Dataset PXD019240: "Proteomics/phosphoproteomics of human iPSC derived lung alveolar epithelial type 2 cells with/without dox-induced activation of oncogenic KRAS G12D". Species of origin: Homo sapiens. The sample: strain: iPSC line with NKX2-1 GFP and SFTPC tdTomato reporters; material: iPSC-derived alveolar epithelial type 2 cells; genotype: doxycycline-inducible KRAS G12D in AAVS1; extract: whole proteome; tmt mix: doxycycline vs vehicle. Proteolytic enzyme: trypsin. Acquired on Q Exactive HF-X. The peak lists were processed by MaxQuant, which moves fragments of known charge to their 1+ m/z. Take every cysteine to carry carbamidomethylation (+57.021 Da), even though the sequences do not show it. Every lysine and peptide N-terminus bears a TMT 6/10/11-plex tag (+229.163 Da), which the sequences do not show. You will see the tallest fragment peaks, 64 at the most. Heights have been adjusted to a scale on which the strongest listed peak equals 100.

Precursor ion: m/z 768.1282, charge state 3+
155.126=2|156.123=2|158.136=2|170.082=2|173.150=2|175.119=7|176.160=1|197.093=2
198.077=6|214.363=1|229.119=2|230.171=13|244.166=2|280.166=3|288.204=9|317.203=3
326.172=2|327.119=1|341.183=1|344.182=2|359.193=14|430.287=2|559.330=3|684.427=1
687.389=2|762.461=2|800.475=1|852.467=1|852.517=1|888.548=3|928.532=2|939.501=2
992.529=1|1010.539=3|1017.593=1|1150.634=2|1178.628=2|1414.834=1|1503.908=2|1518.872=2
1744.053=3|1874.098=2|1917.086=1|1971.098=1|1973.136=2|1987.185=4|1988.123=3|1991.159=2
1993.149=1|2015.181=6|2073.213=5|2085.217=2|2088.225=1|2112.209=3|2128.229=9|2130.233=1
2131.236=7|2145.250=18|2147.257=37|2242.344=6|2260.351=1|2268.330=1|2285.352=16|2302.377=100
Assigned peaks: y1 +R at 175.119; y2 +L at 288.204; y5 +NKE at 888.548; y6 +E at 1017.593; y10 at 1744.053; b1 +S at 317.203; b2 +L at 430.287; b3 +E at 559.330; b4 +Q at 687.389; b5 +L at 800.475; b6 +Q at 928.532; b8 +KE at 1414.834; b11 +NKE at 2015.181; a11 at 1987.185; prec-NH3³⁺ at 762.461; prec at 2302.377; tag ion at 230.171
Best candidate: SLEQLQKENKELR
Confidence in the match: confident, 99%
Modifications: only the fixed ones | Elemental formula: C92[13C]12H179N24[15N]3O30 | Calculated monoisotopic mass: 2301.3625 Da | Mass error: +0.1 ppm | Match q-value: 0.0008 | From protein: Nuclear mitotic apparatus protein 1 (NUMA1, Q14980) | Taxon: Homo sapiens | Observed mass: 2301.363 Da | Residues the ladder does not order: N9-E11